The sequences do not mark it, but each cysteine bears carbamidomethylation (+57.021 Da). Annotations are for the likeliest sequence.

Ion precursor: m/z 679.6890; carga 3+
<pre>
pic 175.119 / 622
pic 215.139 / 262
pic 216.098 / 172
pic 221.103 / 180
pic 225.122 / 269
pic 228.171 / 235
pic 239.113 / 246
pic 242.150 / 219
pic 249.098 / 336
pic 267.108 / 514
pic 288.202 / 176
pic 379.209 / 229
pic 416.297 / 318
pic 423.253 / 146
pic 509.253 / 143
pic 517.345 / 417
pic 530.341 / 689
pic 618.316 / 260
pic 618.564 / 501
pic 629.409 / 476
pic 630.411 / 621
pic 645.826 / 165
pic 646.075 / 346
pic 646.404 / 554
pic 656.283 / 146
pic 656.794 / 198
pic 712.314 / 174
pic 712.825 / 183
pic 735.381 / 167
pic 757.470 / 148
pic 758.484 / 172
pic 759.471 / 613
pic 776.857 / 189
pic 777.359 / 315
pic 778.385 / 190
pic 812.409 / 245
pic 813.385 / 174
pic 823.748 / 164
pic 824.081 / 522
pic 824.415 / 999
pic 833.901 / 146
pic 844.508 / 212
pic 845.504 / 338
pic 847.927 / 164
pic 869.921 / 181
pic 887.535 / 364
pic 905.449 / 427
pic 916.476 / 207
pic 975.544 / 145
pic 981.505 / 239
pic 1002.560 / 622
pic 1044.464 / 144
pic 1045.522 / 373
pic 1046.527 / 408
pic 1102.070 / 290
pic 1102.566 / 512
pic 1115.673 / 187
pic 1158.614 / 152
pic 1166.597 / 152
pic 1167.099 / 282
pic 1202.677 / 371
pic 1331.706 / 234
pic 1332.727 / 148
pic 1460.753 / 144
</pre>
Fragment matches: y1 175.119, y3 416.297, y4 517.345, y6 759.471, y7 887.535, y8 1002.560, y10 1202.677, y11 1331.706, y12 1460.753, y13++ 812.409, y14++ 847.927, y15++ 905.449, b2 228.171, b9-H2O++ 509.253
Best hit: VKN[+0.9840]AYEESLDQLETLKR
Match confidence: secure, 98%
PTMs: deamidation on N3
Elemental formula: C88H145N23O32
Theoretical neutral mass: 2036.0426 Da
Share of listed intensity explained: 26%
Bond coverage: 12 of 16
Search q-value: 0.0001
Neutral mass: 2036.045 Da

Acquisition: This sample is of Mus musculus origin. Protease for the digest: trypsin. Data were collected with HCD fragmentation on Q Exactive HF.